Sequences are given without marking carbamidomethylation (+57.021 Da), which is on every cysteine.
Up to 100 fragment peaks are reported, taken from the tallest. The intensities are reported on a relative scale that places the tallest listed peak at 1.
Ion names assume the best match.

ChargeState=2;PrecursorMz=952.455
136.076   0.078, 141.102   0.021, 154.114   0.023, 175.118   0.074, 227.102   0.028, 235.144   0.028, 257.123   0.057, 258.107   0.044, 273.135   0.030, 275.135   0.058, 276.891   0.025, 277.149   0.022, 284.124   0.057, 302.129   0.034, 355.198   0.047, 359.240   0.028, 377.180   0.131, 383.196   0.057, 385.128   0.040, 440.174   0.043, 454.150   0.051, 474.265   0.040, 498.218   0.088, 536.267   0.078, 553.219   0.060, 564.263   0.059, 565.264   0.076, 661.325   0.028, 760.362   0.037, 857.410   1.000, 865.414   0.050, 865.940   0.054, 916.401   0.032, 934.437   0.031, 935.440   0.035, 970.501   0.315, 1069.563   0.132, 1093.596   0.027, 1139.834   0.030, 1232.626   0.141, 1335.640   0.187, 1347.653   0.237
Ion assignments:
136.076,immonium Y
175.118,y1
227.102,internal PE
284.124,internal PEG
359.240,y3
440.174,b5-H2O
474.265,y4
498.218,internal PEGVD
760.362,y7
857.410,y8
865.414,y16 2+
916.401,b9-H2O
970.501,y9
1069.563,y10
1232.626,y11
1347.653,y12
Putative peptide: SSPEGVDYVIPGNDDAIR
Reliability: near certain, 99%
Competing matches: nothing close
Modifications: none
Calculated monoisotopic mass: 1902.8959 Da
Share of listed intensity explained: 64%
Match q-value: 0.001
Source protein: Small ribosomal subunit protein uS2 (rpsB, O82850)
Taxon: Pseudomonas aeruginosa
Observed mass: 1902.895 Da
Specificity: one end was not made by the enzyme
Residues whose order the peaks leave open: P3-V6, G12-D14, A16-I17

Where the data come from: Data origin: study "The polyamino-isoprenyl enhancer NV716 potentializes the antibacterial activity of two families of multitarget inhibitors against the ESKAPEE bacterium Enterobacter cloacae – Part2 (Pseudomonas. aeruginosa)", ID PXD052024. Taxonomy: Pseudomonas aeruginosa BWHPSA046. Experimental condition: strain: PAO1; material: total cell lysate; extract: streptavidin enrichment of desthiobiotin-clicked proteins. Protease: trypsin. Recorded on Q Exactive Plus. Processing: isotope clusters collapsed and converted to charge 1; other peaks left as measured.